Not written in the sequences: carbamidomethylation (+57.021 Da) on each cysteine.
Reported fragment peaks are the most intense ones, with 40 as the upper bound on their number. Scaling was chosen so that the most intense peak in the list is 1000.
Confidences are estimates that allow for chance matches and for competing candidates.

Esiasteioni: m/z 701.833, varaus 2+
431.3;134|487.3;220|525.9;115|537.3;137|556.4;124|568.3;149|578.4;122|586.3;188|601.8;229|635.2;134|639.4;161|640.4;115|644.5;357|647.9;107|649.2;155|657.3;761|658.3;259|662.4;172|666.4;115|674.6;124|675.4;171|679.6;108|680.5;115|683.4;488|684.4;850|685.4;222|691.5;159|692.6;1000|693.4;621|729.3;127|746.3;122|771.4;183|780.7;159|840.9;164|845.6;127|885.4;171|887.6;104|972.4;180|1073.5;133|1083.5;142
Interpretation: SLETSNNPEQQR
ID confidence: 0.99
Chemical formula: C55H91N19O24; Calculated monoisotopic mass: 1401.6484 Da; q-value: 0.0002; Neutral mass: 1401.651 Da; Order taken from the database: S1-L2, T4-S5, P8-R12
Fragment matches:
431.3;134 y3 or b4|487.3;220 none|525.9;115 none|537.3;137 y9(2+)|556.4;124 none|568.3;149 none|578.4;122 none|586.3;188 none|601.8;229 y10(2+)|635.2;134 none|639.4;161 none|640.4;115 none|644.5;357 none|647.9;107 none|649.2;155 none|657.3;761 y5|658.3;259 y5 iso1|662.4;172 none|666.4;115 none|674.6;124 none|675.4;171 none|679.6;108 none|680.5;115 none|683.4;488 none|684.4;850 none|685.4;222 none|691.5;159 none|692.6;1000 prec-H2O(2+)|693.4;621 none|729.3;127 b7-NH3|746.3;122 b7|771.4;183 y6|780.7;159 none|840.9;164 none|845.6;127 none|885.4;171 y7|887.6;104 none|972.4;180 y8 or b9|1073.5;133 y9|1083.5;142 b10-NH3

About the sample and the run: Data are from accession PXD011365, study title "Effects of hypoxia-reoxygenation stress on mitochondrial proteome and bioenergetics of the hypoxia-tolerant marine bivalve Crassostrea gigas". Sample source (organism): Magallana gigas. Sample conditions: material: gill mitochondria; extract: phosphoprotein-enriched mitochondrial proteins. Protease: trypsin. Fragment m/z values are accurate only to about 0.5.